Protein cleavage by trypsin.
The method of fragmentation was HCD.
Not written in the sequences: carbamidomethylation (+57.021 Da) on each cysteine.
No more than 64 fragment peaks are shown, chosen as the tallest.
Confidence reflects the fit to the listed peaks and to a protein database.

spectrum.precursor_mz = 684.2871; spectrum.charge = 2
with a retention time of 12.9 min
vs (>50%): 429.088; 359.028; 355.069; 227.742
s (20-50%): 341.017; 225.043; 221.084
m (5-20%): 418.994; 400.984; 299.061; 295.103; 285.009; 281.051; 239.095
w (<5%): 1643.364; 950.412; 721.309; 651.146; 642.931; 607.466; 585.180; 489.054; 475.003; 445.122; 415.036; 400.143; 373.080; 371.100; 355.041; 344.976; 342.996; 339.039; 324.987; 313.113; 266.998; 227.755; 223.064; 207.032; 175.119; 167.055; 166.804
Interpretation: SNSETQTENSDR [good, 90%]
Chemical formula: C50H82N18O27 | Mass error: -0.0 ppm | Share of listed intensity explained: 1% | Cleavages seen: 3 of 11 | Measured neutral mass: 1366.560 Da | Residues the ladder does not order: S1-E4, T5-Q6, T7-D11
Peaks accounted for: y1+ 175.12, b4-H2O+ 400.14, y6+ 721.31, y8+ 950.41